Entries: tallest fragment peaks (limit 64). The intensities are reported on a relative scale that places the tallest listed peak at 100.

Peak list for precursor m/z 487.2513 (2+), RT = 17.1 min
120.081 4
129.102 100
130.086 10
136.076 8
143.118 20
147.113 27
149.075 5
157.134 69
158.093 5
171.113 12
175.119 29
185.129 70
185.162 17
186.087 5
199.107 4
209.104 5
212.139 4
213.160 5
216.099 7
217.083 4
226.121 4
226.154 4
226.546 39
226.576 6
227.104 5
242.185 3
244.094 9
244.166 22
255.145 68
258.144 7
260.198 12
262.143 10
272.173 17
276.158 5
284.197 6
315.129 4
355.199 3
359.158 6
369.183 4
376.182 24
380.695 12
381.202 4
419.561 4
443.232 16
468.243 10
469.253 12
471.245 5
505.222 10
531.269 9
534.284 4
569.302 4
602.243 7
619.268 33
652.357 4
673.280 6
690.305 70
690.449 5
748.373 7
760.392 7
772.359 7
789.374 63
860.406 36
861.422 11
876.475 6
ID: LAVANENDK (99%)
Modifications: none
Chemical formula: C40H68N12O16
Bonds covered: 8 of 8
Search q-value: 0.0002
Organism: Fervidobacterium pennivorans
Residues whose order the peaks leave open: none
Fragment assignments: 129.102 [y1-H2O] | 130.086 [y1-NH3] | 143.118 [internal AV-CO] | 147.113 [y1] | 157.134 [a2] | 158.093 [internal AN-CO] | 171.113 [internal AV] | 185.129 [b2] | 186.087 [internal AN] | 216.099 [internal NE-CO] | 244.094 [internal NE] | 262.143 [y2] | 284.197 [b3] | 315.129 [internal ANE] | 359.158 [y3-NH3] | 376.182 [y3] | 505.222 [y4] | 602.243 [y5-NH3] | 619.268 [y5] | 673.280 [y6-NH3] | 690.305 [y6] | 789.374 [y7] | 860.406 [y8]

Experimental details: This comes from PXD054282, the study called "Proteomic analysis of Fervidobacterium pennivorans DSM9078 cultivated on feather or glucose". The sample derives from Fervidobacterium pennivorans DSM 9078. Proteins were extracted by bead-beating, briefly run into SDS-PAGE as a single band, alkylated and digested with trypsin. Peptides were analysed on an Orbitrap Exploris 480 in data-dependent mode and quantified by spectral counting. Sample details: strain: DSM 9078; genome: CP003260. Digestion protease: trypsin. Analysis was carried out on Orbitrap Exploris 480.